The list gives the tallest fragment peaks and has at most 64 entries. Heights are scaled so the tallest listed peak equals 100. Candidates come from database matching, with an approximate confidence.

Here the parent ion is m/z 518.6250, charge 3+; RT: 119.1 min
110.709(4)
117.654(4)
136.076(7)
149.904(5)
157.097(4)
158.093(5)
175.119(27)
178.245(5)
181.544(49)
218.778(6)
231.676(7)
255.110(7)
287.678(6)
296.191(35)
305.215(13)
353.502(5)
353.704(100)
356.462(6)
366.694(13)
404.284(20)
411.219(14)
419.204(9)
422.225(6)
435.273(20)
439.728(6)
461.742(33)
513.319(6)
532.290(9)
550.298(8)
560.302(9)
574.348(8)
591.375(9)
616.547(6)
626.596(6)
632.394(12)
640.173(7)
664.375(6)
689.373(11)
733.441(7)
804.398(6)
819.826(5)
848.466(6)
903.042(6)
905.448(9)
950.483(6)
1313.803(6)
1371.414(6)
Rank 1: (tmtpro)-VLDTN(deam)DRFLR [confident, 99%]
PTMs: a TMTpro tag on the N-terminus and deamidation on N5; Chemical formula: C62[13C]7H113N17[15N]2O21; Monoisotopic mass: 1552.8534 Da; Bond coverage: 7 of 9; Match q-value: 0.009; Measured neutral mass: 1552.853 Da; Stretches of unproven order: L2-D3, F8-L9
Marked peaks:
110.709(4) [?]
117.654(4) [?]
136.076(7) [?]
149.904(5) [?]
157.097(4) [?]
158.093(5) [y1-NH3]
175.119(27) [y1]
178.245(5) [?]
181.544(49) [?]
218.778(6) [?]
231.676(7) [?]
255.110(7) [?]
287.678(6) [y4-NH3^2+]
296.191(35) [y4^2+]
305.215(13) [tag ion]
353.502(5) [?]
353.704(100) [y5^2+]
356.462(6) [?]
366.694(13) [?]
404.284(20) [b1]
411.219(14) [y6^2+]
419.204(9) [internal DRF]
422.225(6) [?]
435.273(20) [y3]
439.728(6) [?]
461.742(33) [y7^2+]
513.319(6) [?]
532.290(9) [internal DRFL]
550.298(8) [?]
560.302(9) [b7^2+]
574.348(8) [y4-NH3]
591.375(9) [y4]
616.547(6) [?]
626.596(6) [?]
632.394(12) [b3]
640.173(7) [?]
664.375(6) [?]
689.373(11) [y5-NH3]
733.441(7) [b4]
804.398(6) [y6-NH3]
819.826(5) [?]
848.466(6) [b5]
903.042(6) [?]
905.448(9) [y7-NH3]
950.483(6) [?]
1313.803(6) [?]
1371.414(6) [?]

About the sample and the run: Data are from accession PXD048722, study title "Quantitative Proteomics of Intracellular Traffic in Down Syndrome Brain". The sample analysed here came from Mus musculus. Sample conditions: strain: Ts65Dn x B6C3F1 offspring; material: cerebral cortex synaptic fraction; extract: Triton-insoluble synaptic fraction. Digestion enzyme: trypsin. The peptides were measured on Orbitrap Fusion.